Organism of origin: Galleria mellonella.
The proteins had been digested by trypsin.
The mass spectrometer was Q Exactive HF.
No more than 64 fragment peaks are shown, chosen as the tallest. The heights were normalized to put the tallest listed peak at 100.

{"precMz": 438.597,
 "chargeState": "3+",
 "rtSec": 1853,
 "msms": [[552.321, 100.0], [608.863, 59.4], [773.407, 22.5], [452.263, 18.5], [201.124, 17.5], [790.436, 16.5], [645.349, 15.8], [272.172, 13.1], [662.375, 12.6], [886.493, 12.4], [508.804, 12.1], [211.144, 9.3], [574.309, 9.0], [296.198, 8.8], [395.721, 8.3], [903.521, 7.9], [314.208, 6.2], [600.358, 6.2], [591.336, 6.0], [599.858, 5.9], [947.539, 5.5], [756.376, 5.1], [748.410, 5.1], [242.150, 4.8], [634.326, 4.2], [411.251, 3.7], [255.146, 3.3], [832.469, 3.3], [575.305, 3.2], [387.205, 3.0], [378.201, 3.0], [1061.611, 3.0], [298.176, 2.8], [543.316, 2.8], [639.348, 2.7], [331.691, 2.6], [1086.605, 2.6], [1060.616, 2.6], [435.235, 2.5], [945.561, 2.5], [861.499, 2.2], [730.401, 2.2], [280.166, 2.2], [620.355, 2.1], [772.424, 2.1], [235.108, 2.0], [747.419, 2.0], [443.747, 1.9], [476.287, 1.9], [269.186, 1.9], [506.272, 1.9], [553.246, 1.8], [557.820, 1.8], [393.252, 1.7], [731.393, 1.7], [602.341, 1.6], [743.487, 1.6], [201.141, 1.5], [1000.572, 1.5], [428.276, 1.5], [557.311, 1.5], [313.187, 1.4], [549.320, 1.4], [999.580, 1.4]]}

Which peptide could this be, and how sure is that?
PLSLIQAYRPR - 0.99

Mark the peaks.
y9 2+	552.321
y10 2+	608.863
y6-NH3	773.407
y7 2+	452.263
internal LS	201.124
y6	790.436
y5-NH3	645.349
y2	272.172
y5	662.375
y8 2+	508.804
b2	211.144
y4-NH3	574.309
internal LSL-H2O	296.198
y6 2+	395.721
y7	903.521
internal LSL	314.208
y10-H2O 2+ 13C	600.358
y4	591.336
y10-H2O 2+	599.858
internal IQ	242.150
y3-NH3	411.251
y2-NH3	255.146
y6-NH3 2+	387.205
b3	298.176
y9-H2O 2+	543.316
y5 2+	331.691
y9-NH3	1086.605
b3-H2O	280.166
internal AY	235.108
y7-NH3 2+	443.747
b4-H2O	393.252
y3	428.276
internal IQA	313.187
y8-NH3	999.580

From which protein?
Apolipophorin (Q68YP1), residues 930 to 940 (shared; other genes: 1).

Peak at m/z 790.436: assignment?
That peak, m/z 790.436, is y6: the last 6 residues (QAYRPR), charge 1+.